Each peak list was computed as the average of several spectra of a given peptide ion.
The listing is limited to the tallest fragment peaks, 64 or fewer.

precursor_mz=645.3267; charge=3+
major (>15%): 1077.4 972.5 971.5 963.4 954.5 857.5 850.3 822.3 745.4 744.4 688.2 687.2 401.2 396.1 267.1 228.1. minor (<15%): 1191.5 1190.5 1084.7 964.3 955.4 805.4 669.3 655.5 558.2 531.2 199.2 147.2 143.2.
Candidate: HEEYQYLNLVEDIIR [secure, 99%]
Modified residues: none
Chemical formula: C87H132N22O28
Monoisotopic mass: 1932.9581 Da
Matched intensity: 94%
Cleavages seen: 8 of 14
Source protein: Bifunctional dihydrofolate reductase-thymidylate synthase (DRTS, O81395)
Protein's organism: Zea mays
Order not fixed by the main ion series: H1-E2, Y4-Q5, V10-D12, I13-R15
Fragment annotation:
b5: 687.2
y6: 744.4
b6: 850.3
y8: 971.5
y3: 401.2
y8 isotope: 972.5
y7: 857.5
b5 isotope: 688.2
y6 isotope: 745.4
b8: 1077.4
b7: 963.4
b2: 267.1
b3: 396.1
a6: 822.3
y8-NH3: 954.5
b7 isotope: 964.3
y9: 1084.7
b5-H2O: 669.3
a4: 531.2
b9: 1190.5
y8-NH3 isotope: 955.4
b9 isotope: 1191.5

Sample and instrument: The sample is from Zea mays. Fragmentation was carried out by HCD. The fragment scans are low resolution (about ±0.5 m/z).